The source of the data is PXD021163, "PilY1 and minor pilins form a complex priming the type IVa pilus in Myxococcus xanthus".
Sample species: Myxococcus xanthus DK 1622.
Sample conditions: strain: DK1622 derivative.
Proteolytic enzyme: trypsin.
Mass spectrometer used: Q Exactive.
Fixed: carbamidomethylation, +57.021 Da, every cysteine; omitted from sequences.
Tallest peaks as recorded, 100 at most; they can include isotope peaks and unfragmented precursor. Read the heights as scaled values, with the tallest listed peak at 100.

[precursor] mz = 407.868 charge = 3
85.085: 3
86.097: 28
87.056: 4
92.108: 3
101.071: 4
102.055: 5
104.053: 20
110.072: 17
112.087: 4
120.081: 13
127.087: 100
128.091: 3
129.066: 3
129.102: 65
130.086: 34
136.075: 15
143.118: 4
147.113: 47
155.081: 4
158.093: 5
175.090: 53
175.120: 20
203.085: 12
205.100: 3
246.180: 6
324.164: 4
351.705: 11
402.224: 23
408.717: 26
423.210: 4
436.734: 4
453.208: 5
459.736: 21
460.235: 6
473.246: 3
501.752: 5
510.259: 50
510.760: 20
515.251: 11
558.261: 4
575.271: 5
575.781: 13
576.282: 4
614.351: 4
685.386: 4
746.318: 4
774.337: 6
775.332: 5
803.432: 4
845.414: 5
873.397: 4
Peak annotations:
y1 +K 147.113
y2 +V 246.180
y7 803.432
y7²⁺ 402.224
y8²⁺ +N(+0.98) 459.736
y9²⁺ +T 510.259
y10²⁺ +M 575.781
b2 +AM 203.085
y1-H2O 129.102
y1-NH3 130.086
y9-NH3²⁺ 501.752
a2 175.090
immonium Q 101.071
immonium E 102.055
immonium M 104.053
immonium R-NH3 112.087
y8²⁺ 13C 460.235
y9²⁺ 13C 510.760
y10²⁺ 13C 576.282
Proposed peptide: AMTN(+0.98)SRGEQVK [98%]
Mods: deamidation on N4; Protein: Translation initiation factor IF-2 (infB, Q1DAM6)